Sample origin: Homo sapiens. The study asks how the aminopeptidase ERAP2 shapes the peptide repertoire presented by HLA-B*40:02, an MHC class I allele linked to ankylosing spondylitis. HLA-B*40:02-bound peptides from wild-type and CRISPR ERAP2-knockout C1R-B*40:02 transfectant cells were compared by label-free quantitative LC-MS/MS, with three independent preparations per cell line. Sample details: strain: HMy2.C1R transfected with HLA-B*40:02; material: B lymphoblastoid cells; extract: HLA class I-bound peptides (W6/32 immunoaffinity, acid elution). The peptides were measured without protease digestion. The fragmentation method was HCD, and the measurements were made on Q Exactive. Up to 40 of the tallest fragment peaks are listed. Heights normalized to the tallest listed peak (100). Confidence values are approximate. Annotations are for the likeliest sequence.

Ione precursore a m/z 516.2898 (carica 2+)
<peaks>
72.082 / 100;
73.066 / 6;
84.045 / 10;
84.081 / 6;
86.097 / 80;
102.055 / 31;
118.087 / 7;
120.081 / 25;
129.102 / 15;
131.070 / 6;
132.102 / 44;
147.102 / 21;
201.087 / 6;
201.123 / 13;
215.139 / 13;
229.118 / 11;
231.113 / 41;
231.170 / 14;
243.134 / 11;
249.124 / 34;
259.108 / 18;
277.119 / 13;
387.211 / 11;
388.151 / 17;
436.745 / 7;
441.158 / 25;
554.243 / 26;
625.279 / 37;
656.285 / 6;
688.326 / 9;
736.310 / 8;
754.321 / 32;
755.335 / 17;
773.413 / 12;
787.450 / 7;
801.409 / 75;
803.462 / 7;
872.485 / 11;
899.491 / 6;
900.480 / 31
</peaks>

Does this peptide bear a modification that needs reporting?
Nope.

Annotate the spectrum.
{"y1": 132.102, "y2": 231.170, "y7": 803.462, "b2": 229.118, "b6": 688.326, "b7": 801.409, "b8": 900.480, "a2": 201.123, "a7": 773.413, "a8": 872.485, "imm V": 72.082, "imm E-H2O": 84.045, "imm L/I": 86.097, "imm E": 102.055}

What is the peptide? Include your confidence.
VEDRTSLVL (0.95)

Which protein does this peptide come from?
Spindle and kinetochore-associated protein 3 (SKA3, Q8IX90), residues 324 to 332.

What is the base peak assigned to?
The annotation at m/z 72.082 is imm V, which stands for the immonium ion of valine.